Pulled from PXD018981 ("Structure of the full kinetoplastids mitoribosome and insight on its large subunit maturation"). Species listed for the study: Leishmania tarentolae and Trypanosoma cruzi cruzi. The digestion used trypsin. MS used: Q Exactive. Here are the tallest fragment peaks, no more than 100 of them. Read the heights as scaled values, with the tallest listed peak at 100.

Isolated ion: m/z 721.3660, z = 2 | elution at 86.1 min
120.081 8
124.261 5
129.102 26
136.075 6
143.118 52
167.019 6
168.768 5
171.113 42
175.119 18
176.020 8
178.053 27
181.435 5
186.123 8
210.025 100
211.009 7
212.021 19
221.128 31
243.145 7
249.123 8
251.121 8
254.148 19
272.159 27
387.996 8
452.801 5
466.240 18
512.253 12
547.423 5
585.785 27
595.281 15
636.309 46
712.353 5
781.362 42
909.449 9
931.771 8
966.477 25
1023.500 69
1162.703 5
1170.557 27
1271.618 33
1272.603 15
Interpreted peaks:
mz,ion
175.119,y1
466.240,y3
595.281,y4
781.362,y5
909.449,y6
966.477,y7
1023.500,y8
512.253,y8 2+
1170.557,y9
585.785,y9 2+
1271.618,y10
636.309,y10 2+
171.113,b2
272.159,b3
254.148,b3-H2O
143.118,a2
712.353,parent-H2O 2+
186.123,GK internal
221.128,TF-CO internal
243.145,GGK internal
249.123,TF internal
120.081,immonium F
136.075,immonium Y
Matches:
- AVTFGGKWEYQR, probability 0.99
Elemental formula: C67H96N18O18 | Precursor mass error: +1.7 ppm | Share of listed intensity explained: 68% | Bonds covered: 9 of 11 | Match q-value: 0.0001